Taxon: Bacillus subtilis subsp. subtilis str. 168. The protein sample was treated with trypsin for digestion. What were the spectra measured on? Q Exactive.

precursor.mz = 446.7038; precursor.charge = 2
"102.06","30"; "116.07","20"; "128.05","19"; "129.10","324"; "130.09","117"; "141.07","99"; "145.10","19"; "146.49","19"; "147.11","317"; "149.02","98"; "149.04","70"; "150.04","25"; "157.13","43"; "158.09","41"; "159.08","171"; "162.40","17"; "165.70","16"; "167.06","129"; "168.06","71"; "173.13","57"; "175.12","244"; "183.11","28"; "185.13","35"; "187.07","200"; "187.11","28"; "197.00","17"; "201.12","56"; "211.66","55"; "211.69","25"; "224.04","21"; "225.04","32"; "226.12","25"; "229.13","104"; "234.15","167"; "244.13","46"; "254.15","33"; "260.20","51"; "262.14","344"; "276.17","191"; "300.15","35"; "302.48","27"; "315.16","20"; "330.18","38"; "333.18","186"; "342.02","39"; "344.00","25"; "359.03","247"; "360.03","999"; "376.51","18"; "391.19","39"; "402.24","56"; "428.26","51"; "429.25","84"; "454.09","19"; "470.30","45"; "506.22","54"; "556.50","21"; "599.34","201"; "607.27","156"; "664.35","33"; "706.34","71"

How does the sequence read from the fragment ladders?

In neutral form, the 2+ precursor at m/z 446.7038 has a mass of 891.393 Da.

From a start of water plus a proton (19.018), the y ions read from the C-terminal end:
y1 175.12: +156.10 = R
y2 276.17: +101.05 = T
y3 391.19: +115.02 = D
y4 506.22: +115.03 = D
y5 607.27: +101.05 = T
y6 706.34: +99.07 = V
Interval from the last y ion to the full peptide (MH+): 186.06 = a gap that fits W, or A + D, or E + G (order open)

Reading, N- to C-terminus: <gap 186.06>VTDDTR (unresolved stretches are given as masses).

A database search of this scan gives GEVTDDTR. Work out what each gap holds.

GE weighs 186.064, for the gap of 186.06.
Peptide mass: 891.393 Da (calculated).

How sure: confident, 99%
Annotation: 175.12 (y1+), 187.07 (b2+), 276.17 (y2+), 159.08 (a2+), 607.27 (y5+), 706.34 (y6+), 506.22 (y4+), 158.09 (y1-NH3+), 391.19 (y3+), 102.06 (imm E)